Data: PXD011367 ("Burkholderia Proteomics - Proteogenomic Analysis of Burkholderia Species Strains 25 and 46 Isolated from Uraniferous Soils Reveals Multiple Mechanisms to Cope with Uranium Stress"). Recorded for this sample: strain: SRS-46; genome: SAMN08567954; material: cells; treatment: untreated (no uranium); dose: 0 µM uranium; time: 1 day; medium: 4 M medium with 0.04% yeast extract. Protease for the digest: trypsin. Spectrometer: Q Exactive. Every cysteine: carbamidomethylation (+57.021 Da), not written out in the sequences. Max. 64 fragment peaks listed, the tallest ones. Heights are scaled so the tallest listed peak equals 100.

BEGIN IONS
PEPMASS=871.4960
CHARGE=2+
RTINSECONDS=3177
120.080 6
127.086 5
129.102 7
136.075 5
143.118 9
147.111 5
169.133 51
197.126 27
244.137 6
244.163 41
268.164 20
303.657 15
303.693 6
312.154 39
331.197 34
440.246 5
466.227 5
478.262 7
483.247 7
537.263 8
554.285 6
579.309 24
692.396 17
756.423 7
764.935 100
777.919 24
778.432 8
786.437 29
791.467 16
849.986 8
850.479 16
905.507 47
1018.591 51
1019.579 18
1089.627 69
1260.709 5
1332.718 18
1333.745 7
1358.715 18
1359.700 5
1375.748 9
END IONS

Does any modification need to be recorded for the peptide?
Yes, this peptide has carbamylation on K6.

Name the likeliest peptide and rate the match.
GLPVDK[Carbamyl]ALNVLTFSPK - 0.90

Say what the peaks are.
  1089.627 y10
  1018.591 y9
  169.133 PV-CO internal
  905.507 y8
  244.163 y2
  312.154 PVD internal
  331.197 y3
  786.437 y14++
  197.126 PV internal
  777.919 y14-NH3++
  579.309 y5
  268.164 b3
  1358.715 y12-NH3
  692.396 y6
  791.467 y7
  143.118 a2
  1375.748 y12
  129.102 y1-H2O
  478.262 y4
  120.080 F immonium
  554.285 PVDK[Carbamyl]A internal
  1260.709 y11
  147.111 y1